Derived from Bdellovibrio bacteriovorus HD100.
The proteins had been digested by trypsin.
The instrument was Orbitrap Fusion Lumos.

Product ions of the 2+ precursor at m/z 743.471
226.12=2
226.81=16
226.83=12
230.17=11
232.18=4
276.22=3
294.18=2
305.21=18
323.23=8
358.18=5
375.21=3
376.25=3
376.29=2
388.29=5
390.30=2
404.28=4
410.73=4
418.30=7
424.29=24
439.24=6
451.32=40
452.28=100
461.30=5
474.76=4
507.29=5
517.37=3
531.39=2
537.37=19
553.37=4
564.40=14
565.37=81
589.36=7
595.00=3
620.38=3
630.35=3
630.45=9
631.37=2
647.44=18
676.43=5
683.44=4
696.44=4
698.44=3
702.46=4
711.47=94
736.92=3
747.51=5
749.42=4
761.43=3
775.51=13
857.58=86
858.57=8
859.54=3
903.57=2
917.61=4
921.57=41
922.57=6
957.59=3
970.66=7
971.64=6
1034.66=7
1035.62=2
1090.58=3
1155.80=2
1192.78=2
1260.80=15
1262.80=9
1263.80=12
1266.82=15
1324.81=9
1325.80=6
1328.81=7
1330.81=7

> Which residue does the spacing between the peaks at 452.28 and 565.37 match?
Delta = 113.09; match: leucine or isoleucine (L/I) (residue mass 113.08).

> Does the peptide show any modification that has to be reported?
Yes, namely a TMTpro tag on the N-terminus, oxidation on M5 and a TMTpro tag on K7.

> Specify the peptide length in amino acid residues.
7 residues.

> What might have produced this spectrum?
(tmtpro)-FIPLM(ox)IK(tmtpro)
Posterior probability: 0.90
Lower-ranked matches: none in contention

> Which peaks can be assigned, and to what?
305.21 [tag ion]; 358.18 [int PLM(ox)]; 424.29 [a1]; 451.32 [y1]; 452.28 [b1]; 461.30 [y5++]; 537.37 [a2]; 564.40 [y2]; 565.37 [b2]; 647.44 [y3-CH4SO]; 711.47 [precursor-CH4SO++]; 747.51 [a4]; 775.51 [b4]; 857.58 [y5-CH4SO]; 921.57 [y5]; 970.66 [y6-CH4SO]; 1034.66 [y6]; 1035.62 [b6]

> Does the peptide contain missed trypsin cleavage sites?
It has none.

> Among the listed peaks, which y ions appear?
y1, y2, y5 and y6.

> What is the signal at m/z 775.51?
Ion: b4. m/z: 775.51. Corresponds to the first 4 residues (FIPL), charge 1+.

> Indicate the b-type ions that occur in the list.
b1, b2, b4 and b6.